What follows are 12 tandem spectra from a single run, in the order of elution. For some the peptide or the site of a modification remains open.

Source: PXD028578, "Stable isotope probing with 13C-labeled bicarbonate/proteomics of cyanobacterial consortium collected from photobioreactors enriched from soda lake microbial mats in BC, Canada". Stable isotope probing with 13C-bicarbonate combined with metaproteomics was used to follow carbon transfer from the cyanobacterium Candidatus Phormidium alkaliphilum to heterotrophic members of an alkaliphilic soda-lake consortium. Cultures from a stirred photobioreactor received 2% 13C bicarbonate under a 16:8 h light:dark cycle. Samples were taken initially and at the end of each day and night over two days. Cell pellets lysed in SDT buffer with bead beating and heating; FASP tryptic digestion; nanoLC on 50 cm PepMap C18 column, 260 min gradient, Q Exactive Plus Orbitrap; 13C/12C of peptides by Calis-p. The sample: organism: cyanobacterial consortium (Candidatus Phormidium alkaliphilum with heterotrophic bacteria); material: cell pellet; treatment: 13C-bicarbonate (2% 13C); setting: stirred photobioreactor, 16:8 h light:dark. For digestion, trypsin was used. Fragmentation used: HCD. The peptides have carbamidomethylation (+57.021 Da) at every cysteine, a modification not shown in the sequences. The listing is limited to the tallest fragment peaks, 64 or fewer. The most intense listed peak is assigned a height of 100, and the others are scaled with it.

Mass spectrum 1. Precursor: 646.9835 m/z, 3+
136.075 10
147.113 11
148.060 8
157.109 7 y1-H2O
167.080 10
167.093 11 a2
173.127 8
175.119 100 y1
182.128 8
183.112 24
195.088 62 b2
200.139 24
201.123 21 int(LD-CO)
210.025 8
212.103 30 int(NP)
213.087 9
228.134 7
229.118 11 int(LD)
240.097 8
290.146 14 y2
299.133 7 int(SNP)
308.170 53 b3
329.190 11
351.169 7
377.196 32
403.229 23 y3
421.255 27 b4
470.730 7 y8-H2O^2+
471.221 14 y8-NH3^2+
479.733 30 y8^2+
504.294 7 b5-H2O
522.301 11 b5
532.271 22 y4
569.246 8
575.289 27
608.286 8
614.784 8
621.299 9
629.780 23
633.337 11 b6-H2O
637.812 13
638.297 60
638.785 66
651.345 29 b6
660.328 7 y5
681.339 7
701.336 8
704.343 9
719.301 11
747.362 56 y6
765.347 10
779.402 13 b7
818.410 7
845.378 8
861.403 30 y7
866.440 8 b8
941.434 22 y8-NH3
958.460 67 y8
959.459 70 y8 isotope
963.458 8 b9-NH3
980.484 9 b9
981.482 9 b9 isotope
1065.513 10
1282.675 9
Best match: GHLLTEQSNPNSQELDR with an M+1 precursor - 0.99
Modified residues: none
Formula: C79H128N26O31
Residues whose order the peaks leave open: G1-H2

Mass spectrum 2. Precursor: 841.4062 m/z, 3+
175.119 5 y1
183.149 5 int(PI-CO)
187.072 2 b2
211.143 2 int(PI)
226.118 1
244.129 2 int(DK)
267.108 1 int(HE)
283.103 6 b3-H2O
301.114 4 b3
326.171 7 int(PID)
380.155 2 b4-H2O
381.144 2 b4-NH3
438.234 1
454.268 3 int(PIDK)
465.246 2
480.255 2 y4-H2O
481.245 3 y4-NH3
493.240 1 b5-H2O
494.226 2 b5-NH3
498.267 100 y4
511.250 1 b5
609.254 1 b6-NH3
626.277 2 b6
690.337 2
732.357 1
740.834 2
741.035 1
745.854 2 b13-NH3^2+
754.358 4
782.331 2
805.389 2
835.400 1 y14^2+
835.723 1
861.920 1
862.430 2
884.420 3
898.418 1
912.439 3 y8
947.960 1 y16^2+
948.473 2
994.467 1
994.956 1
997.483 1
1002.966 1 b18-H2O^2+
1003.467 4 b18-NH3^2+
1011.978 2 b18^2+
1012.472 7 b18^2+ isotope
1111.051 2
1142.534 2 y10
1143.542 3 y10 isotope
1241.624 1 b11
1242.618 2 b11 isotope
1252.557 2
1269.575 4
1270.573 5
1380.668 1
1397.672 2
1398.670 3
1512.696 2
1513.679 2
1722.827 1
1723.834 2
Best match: EGNPIDKPIYNHETGELDPPER with an M+2 precursor - 0.70; alternatively EGNPIDKPIYN[Deamidated]HETGELDPPER with an M+1 precursor - 0.30

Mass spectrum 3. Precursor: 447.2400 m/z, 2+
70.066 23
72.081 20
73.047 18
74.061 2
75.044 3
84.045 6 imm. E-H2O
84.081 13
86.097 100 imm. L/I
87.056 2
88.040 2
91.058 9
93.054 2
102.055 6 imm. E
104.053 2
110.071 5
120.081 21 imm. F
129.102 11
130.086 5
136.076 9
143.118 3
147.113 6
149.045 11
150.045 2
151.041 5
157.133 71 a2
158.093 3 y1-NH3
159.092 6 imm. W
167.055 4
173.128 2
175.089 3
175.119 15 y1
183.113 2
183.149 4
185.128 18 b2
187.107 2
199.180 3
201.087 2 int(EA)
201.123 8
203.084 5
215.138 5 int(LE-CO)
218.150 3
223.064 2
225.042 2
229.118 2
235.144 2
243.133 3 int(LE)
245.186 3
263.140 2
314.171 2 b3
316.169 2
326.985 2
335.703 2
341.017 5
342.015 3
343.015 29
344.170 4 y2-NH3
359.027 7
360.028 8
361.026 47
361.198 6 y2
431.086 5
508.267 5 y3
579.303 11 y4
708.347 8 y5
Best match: ALEAFWR with an M+1 precursor - 0.70

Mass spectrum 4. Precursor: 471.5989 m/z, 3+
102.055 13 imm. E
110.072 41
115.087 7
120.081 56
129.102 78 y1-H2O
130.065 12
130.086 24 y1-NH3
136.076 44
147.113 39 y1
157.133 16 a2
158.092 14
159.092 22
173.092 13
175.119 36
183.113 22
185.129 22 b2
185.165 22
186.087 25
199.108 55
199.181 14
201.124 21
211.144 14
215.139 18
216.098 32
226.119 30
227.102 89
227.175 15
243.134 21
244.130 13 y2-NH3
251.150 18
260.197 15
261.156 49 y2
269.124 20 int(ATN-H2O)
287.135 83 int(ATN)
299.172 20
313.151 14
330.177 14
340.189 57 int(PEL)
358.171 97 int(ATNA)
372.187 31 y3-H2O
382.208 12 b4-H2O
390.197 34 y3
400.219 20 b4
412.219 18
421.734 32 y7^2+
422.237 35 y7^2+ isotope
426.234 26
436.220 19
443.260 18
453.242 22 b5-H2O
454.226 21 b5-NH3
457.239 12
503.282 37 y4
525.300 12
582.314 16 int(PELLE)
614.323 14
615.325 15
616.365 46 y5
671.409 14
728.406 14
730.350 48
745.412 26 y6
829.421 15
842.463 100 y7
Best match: IATNAVPELLENK with an M+1 precursor - 0.98
Modified residues: none
Formula: C62H106N16O21
Residues whose order the peaks leave open: I1-A2, T3-N4, A5-V6

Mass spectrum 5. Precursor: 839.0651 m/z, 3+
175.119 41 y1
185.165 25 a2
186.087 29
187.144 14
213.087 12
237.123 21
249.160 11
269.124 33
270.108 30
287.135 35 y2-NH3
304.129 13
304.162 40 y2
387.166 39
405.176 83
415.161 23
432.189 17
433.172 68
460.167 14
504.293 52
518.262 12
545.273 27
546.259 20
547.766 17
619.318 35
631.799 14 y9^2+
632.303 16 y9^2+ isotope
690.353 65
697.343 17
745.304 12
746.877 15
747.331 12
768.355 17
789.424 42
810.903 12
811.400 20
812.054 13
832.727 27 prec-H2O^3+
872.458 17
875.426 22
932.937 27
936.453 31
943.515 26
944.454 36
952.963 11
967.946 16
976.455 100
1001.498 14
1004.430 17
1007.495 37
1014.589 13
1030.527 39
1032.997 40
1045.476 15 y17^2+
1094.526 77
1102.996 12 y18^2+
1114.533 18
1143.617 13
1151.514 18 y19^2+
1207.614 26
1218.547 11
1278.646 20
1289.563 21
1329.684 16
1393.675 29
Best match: IVPDGEEVGQLDWEPQRFDER with an M+1 precursor - 0.90
Modified residues: none
Formula: C110H164N30O38
Residues whose order the peaks leave open: I1-V2, G5-D12, W13-D19

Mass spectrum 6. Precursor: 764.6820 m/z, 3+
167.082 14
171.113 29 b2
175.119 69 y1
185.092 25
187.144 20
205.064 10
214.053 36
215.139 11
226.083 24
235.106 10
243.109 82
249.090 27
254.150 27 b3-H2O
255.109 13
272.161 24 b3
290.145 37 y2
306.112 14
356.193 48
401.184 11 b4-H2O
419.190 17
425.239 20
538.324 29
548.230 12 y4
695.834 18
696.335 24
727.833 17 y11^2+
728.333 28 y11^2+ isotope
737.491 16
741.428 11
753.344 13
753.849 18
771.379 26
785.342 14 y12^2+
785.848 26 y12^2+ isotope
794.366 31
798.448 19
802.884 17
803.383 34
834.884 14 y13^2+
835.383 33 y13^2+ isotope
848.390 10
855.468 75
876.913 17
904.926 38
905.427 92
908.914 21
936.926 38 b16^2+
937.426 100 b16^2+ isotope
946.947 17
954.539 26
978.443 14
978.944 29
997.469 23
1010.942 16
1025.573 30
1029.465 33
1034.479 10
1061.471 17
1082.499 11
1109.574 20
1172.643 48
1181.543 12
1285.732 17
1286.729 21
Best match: GITM[Oxidation]GFVDLMREDYVEEDR with an M+1 precursor - 0.99
Modified residues: oxidation on M4
Formula: C97H151N25O35S2
Residues whose order the peaks leave open: G1-I2, M4-F6, L9-V15

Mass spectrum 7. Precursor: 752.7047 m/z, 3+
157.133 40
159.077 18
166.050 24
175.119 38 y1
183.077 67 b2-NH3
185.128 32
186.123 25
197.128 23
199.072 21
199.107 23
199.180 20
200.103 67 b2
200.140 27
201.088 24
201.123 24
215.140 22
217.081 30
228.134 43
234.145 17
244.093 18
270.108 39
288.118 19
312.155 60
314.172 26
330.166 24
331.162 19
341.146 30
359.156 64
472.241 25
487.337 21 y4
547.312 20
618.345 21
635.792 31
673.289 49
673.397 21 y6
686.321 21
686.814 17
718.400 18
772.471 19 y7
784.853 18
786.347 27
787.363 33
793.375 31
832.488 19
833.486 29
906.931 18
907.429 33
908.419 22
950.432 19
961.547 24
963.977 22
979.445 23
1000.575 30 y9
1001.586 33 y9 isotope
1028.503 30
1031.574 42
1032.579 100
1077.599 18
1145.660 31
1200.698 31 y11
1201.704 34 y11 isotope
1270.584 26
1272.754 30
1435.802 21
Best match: AQEGSESMYASIDLVADKIAR with an M+2 precursor - 0.90
Modified residues: none
Formula: C95H156N26O35S
Residues whose order the peaks leave open: A1-Q2, E3-A10, S11-I12, D13-L14, A16-D17, K18-A20

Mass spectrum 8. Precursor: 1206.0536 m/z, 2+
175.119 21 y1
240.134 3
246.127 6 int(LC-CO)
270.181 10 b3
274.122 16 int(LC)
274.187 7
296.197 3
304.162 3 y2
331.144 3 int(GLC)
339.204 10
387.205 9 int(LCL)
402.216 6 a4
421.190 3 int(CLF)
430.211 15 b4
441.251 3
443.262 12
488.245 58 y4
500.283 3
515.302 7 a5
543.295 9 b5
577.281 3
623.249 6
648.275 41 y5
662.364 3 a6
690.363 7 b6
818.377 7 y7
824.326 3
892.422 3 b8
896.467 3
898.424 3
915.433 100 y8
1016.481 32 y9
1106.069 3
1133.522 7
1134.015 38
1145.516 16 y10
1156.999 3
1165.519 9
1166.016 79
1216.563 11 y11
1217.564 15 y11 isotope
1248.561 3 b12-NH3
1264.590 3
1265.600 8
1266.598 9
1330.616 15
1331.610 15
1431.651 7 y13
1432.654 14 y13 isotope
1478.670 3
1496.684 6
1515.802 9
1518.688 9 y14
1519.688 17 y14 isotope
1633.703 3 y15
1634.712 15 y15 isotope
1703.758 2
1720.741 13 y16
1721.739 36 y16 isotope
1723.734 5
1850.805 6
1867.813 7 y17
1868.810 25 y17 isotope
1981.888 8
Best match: GVLCLFSDSTNAETPGLCPSER with an M+1 precursor - 0.99
Modified residues: only the fixed ones
Formula: C100H160N28O37S2
Residues whose order the peaks leave open: G1-L3, T10-N11, G16-L17, P19-S20

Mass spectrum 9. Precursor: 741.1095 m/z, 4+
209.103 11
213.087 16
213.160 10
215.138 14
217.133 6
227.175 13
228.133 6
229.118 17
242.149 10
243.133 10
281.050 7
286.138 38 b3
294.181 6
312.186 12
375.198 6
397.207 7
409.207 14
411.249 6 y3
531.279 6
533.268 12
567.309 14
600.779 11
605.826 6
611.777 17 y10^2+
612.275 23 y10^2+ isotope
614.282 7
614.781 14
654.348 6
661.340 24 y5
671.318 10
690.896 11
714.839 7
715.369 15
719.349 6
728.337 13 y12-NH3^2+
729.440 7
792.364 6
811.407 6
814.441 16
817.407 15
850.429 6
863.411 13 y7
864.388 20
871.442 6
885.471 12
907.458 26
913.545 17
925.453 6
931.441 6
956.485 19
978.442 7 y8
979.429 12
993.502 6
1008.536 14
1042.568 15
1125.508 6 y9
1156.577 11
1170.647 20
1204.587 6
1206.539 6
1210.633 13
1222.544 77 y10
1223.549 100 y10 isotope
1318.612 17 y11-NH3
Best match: GLDINDVTHVFNYHIPFDSDSYVHR with an M+1 precursor - 0.80; alternatively GLDIN[Deamidated]DVTHVFNYHIPFDSDSYVHR - 0.05

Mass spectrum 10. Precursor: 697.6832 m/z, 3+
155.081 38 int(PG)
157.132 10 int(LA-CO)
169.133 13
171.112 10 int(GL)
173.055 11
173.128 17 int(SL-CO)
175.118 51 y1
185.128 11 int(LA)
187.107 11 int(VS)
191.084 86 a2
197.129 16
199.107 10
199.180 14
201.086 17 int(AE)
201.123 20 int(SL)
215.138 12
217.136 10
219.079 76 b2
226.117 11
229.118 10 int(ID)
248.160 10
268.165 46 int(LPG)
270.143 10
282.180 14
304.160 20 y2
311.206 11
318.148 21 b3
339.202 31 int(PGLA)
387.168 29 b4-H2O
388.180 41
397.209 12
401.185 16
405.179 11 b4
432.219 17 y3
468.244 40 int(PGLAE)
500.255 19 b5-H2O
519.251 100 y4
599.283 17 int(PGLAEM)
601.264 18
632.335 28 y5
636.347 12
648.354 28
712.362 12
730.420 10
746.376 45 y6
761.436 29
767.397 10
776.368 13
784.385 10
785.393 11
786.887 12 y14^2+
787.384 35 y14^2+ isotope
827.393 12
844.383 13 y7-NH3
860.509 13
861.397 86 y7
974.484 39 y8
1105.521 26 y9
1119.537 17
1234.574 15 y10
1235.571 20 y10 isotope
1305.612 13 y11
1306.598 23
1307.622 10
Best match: SMVSLPGLAEMIDNISQER with an M+1 precursor - 0.99
Modified residues: none
Formula: C87H148N24O31S2
Residues whose order the peaks leave open: S1-M2, P6-L8

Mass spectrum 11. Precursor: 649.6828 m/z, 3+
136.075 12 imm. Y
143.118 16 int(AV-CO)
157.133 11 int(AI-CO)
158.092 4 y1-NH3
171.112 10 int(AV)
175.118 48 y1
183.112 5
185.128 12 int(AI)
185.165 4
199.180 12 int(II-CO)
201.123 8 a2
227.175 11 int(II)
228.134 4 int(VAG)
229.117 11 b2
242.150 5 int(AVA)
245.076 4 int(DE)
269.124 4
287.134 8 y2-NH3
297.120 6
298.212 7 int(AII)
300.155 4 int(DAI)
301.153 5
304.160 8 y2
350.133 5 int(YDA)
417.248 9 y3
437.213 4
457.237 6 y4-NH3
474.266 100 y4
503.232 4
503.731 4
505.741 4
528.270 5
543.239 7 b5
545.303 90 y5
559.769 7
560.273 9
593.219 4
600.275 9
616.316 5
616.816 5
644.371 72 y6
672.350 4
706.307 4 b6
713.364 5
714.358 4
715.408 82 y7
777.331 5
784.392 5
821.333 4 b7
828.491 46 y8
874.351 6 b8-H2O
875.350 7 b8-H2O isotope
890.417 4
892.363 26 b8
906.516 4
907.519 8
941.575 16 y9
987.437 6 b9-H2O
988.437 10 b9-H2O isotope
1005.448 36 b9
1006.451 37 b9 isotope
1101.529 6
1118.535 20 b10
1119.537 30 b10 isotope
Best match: LDEGQYDAIILAVAGLER with an M+1 precursor - 0.99
Modified residues: none
Formula: C86H140N22O29
Residues whose order the peaks leave open: L1-D2, E3-Q5

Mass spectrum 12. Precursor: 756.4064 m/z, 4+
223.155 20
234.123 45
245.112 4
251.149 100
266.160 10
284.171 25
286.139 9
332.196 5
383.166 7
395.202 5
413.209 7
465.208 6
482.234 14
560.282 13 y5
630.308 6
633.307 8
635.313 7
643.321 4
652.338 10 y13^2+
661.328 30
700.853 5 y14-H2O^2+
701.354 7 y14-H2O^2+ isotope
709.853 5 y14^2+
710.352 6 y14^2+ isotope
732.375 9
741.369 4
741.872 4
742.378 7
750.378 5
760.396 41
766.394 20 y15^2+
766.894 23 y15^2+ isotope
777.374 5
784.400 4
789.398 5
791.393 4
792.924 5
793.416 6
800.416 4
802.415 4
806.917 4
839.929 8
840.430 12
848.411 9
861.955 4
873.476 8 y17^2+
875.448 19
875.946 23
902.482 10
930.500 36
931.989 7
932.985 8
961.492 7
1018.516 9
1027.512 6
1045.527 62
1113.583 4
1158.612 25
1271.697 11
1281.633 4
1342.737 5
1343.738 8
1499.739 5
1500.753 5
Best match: LQFLIDVGLDYLTLDRSAATLSGGEAQR - 0.35